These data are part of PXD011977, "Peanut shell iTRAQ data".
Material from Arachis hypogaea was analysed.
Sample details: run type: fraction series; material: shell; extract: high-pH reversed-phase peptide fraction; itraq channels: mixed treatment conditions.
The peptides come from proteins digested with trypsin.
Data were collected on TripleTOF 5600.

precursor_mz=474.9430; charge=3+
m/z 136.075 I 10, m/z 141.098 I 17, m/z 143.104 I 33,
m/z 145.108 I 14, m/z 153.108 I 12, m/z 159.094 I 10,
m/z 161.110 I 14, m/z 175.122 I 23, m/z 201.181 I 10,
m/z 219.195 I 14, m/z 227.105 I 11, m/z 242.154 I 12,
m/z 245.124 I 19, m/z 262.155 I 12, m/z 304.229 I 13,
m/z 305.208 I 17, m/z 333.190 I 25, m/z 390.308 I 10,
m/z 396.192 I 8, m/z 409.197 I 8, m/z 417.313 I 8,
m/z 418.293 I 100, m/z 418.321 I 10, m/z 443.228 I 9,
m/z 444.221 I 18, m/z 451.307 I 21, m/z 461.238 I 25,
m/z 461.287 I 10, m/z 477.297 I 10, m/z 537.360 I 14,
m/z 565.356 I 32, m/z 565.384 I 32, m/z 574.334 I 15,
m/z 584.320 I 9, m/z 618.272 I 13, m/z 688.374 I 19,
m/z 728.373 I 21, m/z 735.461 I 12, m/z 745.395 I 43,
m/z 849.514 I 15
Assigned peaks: 262.155 y2+, 333.190 y3+, 461.238 y4+, 574.334 y5+, 688.374 y6+, 745.395 y7+, 418.293 b1+, 565.356 b2+, 735.461 b4+, 849.514 b5+, 245.124 y2-NH3+, 443.228 y4-H2O+, 444.221 y4-NH3+, 728.373 y7-NH3+, 390.308 a1+, 537.360 a2+
Top hit: [+304.2054]-LFLGNLQASR
Conf.: 99%
Also possible: none in contention
Chemical formula: C57[13C]7H107N18[15N]O17
Residues whose order the peaks leave open: S9-R10